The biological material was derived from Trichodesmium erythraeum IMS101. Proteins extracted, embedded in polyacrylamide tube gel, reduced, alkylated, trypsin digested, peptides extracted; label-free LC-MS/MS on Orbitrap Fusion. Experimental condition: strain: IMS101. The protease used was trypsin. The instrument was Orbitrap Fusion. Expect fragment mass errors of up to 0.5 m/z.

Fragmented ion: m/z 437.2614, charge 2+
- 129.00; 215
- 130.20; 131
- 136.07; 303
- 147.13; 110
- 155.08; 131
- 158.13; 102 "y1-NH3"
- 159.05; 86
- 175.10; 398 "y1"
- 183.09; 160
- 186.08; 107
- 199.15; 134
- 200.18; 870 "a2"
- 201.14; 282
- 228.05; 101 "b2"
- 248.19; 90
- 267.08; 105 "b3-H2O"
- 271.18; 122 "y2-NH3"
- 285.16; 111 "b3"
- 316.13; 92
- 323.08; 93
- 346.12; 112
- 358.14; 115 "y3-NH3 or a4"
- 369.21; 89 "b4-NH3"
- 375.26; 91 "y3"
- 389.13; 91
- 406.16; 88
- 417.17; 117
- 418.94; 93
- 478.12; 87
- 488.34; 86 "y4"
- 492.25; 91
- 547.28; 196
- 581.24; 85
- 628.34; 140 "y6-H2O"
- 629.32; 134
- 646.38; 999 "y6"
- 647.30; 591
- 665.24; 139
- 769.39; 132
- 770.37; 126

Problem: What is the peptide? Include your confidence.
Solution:
1. NIGTISIR, 99%

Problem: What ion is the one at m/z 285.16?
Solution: The peak at m/z 285.16 belongs to b3, i.e. the first 3 residues (NIG), charge 1+.

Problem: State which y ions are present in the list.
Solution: y1, y3, y4 and y6.

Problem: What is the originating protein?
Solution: DUF4403 family protein (Tery_2721, Q111B7), residues 183 to 190.

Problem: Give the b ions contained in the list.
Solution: b2 and b3.